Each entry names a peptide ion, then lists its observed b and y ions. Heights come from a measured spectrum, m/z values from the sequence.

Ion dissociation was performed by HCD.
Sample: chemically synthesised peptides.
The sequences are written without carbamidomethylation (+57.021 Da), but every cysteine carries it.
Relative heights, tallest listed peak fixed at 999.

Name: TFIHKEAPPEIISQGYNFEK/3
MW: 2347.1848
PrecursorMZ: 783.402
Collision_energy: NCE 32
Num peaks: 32
147.11 174 y1+
249.12 378 b2+
276.16 62 y2+
362.21 34 b3+
423.22 134 y3+
462.75 222 b8++
486.72 25 y8++
499.27 146 b4+
511.28 108 b9++
537.27 185 y4+
543.27 29 y9++
575.80 676 b10++
627.36 73 b5+
632.34 658 b11++
688.88 102 b12++
700.33 109 y5+
756.40 149 b6+
757.35 552 y6+
761.38 172 y13++
824.94 35 b15++
827.44 429 b7+
885.41 234 y7+
924.49 85 b8+
972.44 999 y8+
994.00 38 y17++
1085.53 372 y9+
1150.59 191 b10+
1198.61 110 y10+
1263.67 161 b11+
1327.65 45 y11+
1424.71 68 y12+
1521.76 37 y13+

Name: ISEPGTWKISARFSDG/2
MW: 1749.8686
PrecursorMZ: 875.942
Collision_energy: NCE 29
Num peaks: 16
201.12 33 b2+
581.27 25 y5+
652.30 31 y6+
662.84 27 y12++
711.36 999 y13++
739.34 182 y7+
775.88 67 y14++
819.40 135 y15++
838.43 143 b15++
852.42 199 y8+
980.52 174 y9+
1012.55 41 b9+
1166.60 145 y10+
1267.64 32 y11+
1324.66 44 y12+
1421.72 175 y13+

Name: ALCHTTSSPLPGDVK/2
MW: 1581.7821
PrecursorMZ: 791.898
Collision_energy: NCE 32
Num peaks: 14
147.11 276 y1+
246.18 488 y2+
345.16 146 b3+
515.28 999 y5+
583.27 184 b5+
611.80 170 b12++
619.82 184 y12++
684.31 197 b6+
699.84 273 y13++
725.42 239 y7+
858.38 203 b8+
1000.53 503 y10+
1068.51 367 b10+
1101.58 370 y11+

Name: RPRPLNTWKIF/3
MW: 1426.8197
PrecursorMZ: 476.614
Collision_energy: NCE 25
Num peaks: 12
166.09 190 y1+
205.63 5 b3++
279.17 119 y2+
367.72 6 b6++
407.27 11 y3+
410.26 6 b3+
418.25 24 b7++
511.29 198 b8++
575.34 999 b9++
593.34 8 y4+
631.88 211 b10++
636.37 10 y10++

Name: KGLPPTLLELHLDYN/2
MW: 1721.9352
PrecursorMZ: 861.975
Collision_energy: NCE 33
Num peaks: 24
133.06 142 y1+
186.12 184 b2+
296.12 242 y2+
299.21 999 b3+
396.26 246 b4+
475.29 43 b9++
524.24 85 y4+
600.36 525 b11++
656.90 112 b12++
661.29 353 y5+
707.45 127 b7+
712.87 656 y12++
714.42 942 b13++
774.38 139 y6+
795.95 124 b14++
820.53 104 b8+
903.42 79 y7+
949.57 222 b9+
1016.50 86 y8+
1062.66 502 b10+
1199.71 103 b11+
1230.64 46 y10+
1327.69 143 y11+
1424.74 280 y12+

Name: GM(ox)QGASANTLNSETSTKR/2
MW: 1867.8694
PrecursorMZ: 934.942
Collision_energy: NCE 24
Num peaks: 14
175.12 279 y1+
461.18 266 b5+
548.21 252 b6+
592.34 408 y5+
704.85 263 y13++
768.88 543 y15++
808.42 524 y7+
832.91 999 y16++
922.46 721 y8+
1035.54 351 y9+
1136.59 794 y10+
1250.63 629 y11+
1321.67 675 y12+
1408.70 995 y13+

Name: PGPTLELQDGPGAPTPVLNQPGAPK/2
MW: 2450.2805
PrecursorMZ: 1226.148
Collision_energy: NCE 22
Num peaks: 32
244.17 327 y2+
315.20 38 y3+
353.18 22 b4+
466.27 82 b5+
469.28 607 y5+
595.31 213 b6+
597.34 110 y6+
708.39 162 b7+
711.38 128 y7+
824.46 133 y8+
836.45 232 b8+
951.48 999 b9+
1008.50 176 b10+
1020.58 267 y10+
1149.11 184 y23++
1162.57 82 b12+
1177.62 23 y24++
1218.68 988 y12+
1233.61 747 b13+
1289.72 84 y13+
1330.66 25 b14+
1431.71 170 b15+
1443.80 236 y15+
1500.82 692 y16+
1615.84 130 y17+
1627.83 71 b17+
1740.92 52 b18+
1743.90 63 y18+
1854.96 45 b19+
1856.99 48 y19+
1983.02 113 b20+
1986.03 28 y20+

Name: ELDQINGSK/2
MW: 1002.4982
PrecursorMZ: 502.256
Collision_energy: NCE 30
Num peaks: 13
147.11 140 y1+
234.14 100 y2+
243.13 101 b2+
291.17 377 y3+
323.68 26 y6++
381.19 39 y7++
405.21 823 y4+
437.74 30 y8++
486.22 17 b4+
518.29 708 y5+
646.35 274 y6+
761.38 999 y7+
874.46 57 y8+

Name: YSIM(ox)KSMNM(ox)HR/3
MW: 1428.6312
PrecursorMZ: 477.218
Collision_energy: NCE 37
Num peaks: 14
175.12 633 y1+
251.10 236 b2+
312.18 278 y2+
352.65 28 y5++
396.17 72 y6++
459.21 107 y3+
460.22 313 y7++
533.73 290 y8++
573.26 280 y4+
633.79 113 y10++
704.30 292 y5+
791.33 999 y6+
919.42 349 y7+
1066.46 39 y8+

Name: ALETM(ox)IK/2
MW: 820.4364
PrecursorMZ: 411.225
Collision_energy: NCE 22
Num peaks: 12
147.11 14 y1+
185.13 308 b2+
260.20 13 y2+
314.17 17 b3+
319.16 7 y5++
375.71 126 y6++
407.23 20 y3+
508.28 199 y4+
562.25 2 b5+
637.32 999 y5+
675.34 2 b6+
750.41 61 y6+

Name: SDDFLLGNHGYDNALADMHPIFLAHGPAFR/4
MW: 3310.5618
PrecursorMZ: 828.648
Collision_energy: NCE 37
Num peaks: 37
175.12 138 y1+
203.07 310 b2+
318.09 838 b3+
322.19 29 y2+
342.68 97 y6++
378.20 19 y7++
434.74 20 y8++
465.16 172 b4+
490.28 177 y4+
508.28 74 y9++
547.30 497 y5+
564.82 21 y10++
578.25 94 b5+
598.32 17 y16+++
613.35 258 y11++
681.88 71 y12++
684.36 315 y6+
691.33 27 b6+
747.40 35 y13++
755.39 295 y7+
760.33 19 b14++
804.91 32 y14++
817.40 18 y22+++
840.43 60 y15++
868.48 215 y8+
874.42 13 y24+++
896.97 33 y16++
989.51 27 y18++
1015.55 297 y9+
1047.02 21 y19++
1157.07 40 y21++
1219.54 17 b11+
1225.68 999 y11+
1362.74 54 y12+
1448.61 16 b13+
1493.78 24 y13+
1519.64 22 b14+

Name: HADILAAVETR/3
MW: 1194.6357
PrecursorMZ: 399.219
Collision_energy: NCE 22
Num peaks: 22
175.12 53 y1+
209.10 51 b2+
252.64 244 y4++
275.65 94 b5++
276.17 326 y2+
288.16 108 y5++
311.17 171 b6++
323.68 62 y6++
324.13 115 b3+
346.69 85 b7++
380.22 10 y7++
396.22 7 b8++
405.21 944 y3+
437.21 999 b4+
504.28 810 y4+
550.30 762 b5+
575.31 812 y5+
621.34 685 b6+
646.35 664 y6+
692.37 397 b7+
759.44 7 y7+
791.44 18 b8+